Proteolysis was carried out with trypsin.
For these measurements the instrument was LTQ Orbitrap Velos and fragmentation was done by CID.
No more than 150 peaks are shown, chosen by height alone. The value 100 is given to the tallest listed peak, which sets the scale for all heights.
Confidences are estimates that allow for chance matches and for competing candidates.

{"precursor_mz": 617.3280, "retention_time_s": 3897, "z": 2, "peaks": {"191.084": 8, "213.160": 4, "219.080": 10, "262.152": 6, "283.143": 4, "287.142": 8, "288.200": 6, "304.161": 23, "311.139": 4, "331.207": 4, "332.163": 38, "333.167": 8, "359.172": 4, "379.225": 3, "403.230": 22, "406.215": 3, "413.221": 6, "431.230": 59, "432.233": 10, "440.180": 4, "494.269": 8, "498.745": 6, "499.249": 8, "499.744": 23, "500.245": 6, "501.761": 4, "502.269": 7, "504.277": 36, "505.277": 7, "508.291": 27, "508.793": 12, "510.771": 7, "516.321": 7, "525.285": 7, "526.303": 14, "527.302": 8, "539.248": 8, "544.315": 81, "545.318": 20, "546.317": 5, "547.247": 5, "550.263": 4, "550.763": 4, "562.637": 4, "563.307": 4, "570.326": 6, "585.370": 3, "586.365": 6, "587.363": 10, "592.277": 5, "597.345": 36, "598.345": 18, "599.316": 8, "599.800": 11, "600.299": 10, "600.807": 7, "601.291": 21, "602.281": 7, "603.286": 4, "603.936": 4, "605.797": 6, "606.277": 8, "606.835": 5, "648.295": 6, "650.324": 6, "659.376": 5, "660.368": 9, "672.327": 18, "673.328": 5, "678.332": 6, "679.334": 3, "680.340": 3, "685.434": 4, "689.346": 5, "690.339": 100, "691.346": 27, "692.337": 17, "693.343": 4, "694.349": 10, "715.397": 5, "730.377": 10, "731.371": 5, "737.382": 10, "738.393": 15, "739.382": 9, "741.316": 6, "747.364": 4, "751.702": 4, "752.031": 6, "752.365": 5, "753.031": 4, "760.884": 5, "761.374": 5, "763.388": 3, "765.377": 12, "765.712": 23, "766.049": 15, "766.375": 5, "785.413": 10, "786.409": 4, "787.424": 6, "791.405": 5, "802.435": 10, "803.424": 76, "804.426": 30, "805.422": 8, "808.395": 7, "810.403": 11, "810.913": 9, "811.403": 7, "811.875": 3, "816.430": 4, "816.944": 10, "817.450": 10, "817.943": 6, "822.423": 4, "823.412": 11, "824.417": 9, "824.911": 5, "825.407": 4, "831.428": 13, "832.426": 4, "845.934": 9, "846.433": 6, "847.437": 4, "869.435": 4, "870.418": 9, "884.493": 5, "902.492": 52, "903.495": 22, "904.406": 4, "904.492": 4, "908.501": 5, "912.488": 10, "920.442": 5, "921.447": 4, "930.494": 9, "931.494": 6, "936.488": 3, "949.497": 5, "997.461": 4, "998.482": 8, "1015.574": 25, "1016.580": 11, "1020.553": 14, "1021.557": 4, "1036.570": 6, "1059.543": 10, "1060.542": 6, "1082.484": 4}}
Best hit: SMIVLAN(+0.98)TVER (confidence 0.98)
Modifications: deamidation on N7
Formula: C52H92N14O18S
Mass error: -1.6 ppm
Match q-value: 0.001
Observed mass: 1232.641 Da
Order taken from the database: S1-M2, A6-N7
Matched peaks: [(304.16, "y2"), (403.23, "y3"), (504.28, "y4"), (690.34, "y6"), (803.42, "y7"), (902.49, "y8"), (1015.57, "y9"), (508.29, "y9(2+)"), (219.08, "b2"), (332.16, "b3"), (431.23, "b4"), (544.32, "b5"), (730.38, "b7"), (831.43, "b8"), (930.49, "b9"), (1059.54, "b10"), (601.29, "y5-18"), (602.28, "y5-17"), (672.33, "y6-18"), (785.41, "y7-18"), (413.22, "b4-18"), (526.30, "b5-18"), (597.35, "b6-18"), (912.49, "b9-18"), (191.08, "a2"), (516.32, "a5"), (213.16, "internal-IV"), (333.17, "b3 isotope"), (432.23, "b4 isotope"), (505.28, "y4 isotope"), (508.79, "y9(2+) isotope"), (527.30, "b5-18 isotope"), (545.32, "b5 isotope"), (546.32, "b5 2nd isotope"), (598.35, "b6-18 isotope"), (603.29, "y5-17 isotope"), (673.33, "y6-18 isotope"), (691.35, "y6 isotope"), (786.41, "y7-18 isotope"), (804.43, "y7 isotope"), (805.42, "y7 2nd isotope"), (832.43, "b8 isotope"), (903.50, "y8 isotope"), (904.49, "y8 2nd isotope"), (931.49, "b9 isotope"), (1016.58, "y9 isotope"), (1060.54, "b10 isotope")]